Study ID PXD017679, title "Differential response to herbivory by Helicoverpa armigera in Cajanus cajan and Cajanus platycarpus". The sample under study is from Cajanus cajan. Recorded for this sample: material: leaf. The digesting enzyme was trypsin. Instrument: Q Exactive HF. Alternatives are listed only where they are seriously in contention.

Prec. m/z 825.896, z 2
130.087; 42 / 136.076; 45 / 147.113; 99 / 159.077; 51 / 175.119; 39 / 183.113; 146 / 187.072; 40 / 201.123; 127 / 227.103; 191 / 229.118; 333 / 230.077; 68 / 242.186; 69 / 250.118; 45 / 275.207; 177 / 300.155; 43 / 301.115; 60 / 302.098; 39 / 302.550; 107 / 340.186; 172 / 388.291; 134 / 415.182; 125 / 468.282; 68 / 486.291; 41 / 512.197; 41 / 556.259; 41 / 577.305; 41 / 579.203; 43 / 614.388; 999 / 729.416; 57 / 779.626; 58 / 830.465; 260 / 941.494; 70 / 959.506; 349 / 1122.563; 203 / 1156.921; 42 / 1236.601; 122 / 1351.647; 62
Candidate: LDADNYETDPELKK
Est. probability: 99%
Alternatives: n/a
Formula: C71H111N17O28 | Calculated monoisotopic mass: 1649.7784 Da | Share of listed intensity explained: 87% | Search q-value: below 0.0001 | Species: Cajanus cajan | Residues the ladder does not order: L1-D2, P10-E11
Fragment assignments: y5+ (614.39); y8+ (959.51); b2+ (229.12); y7+ (830.47); y9+ (1122.56); internal-PE (227.10); y2+ (275.21); internal-PEL (340.19); y3+ (388.29); a2+ (201.12); b4+ (415.18); y10+ (1236.60); y1+ (147.11); y8-H2O+ (941.49); internal-LK (242.19); internal-PELK (468.28); internal-DN (230.08); y11+ (1351.65); internal-ADN (301.12); y6+ (729.42); internal-DA-CO (159.08); imm(Y) (136.08); b3+ (300.16); y1-NH3+ (130.09); b5-NH3+ (512.20); internal-DA (187.07); internal-DAD (302.10)